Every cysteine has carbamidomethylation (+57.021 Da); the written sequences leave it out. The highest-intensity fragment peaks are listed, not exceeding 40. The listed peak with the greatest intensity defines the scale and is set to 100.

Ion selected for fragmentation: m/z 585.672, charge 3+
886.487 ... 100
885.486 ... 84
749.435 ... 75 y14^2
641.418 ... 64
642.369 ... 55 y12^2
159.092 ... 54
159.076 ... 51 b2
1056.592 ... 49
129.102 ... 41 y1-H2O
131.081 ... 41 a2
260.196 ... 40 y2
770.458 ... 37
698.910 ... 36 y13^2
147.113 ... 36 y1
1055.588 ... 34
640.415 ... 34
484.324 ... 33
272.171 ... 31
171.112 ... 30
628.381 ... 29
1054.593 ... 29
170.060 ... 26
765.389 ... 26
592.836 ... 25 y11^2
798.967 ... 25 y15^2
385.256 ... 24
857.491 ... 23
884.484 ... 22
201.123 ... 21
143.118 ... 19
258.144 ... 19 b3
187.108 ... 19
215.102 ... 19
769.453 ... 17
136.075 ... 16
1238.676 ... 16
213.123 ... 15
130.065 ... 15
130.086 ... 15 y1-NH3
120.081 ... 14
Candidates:
1) SAVTLVGRDPSLIADLK | 90%
PTMs: none | Chemical formula: C77H135N21O25 | Matched intensity: 34%
Looks chimeric with: LGIDEGVVLPR [z=2] - 171.11: b2; 272.17: y2; 385.26: y3; 484.32: y4; 640.42: y6; 769.45: y7; 884.48: y8; 1054.59: y10

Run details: Digestion of the proteins employed trypsin. Fragmentation by HCD; spectra measured on Orbitrap Exploris 480.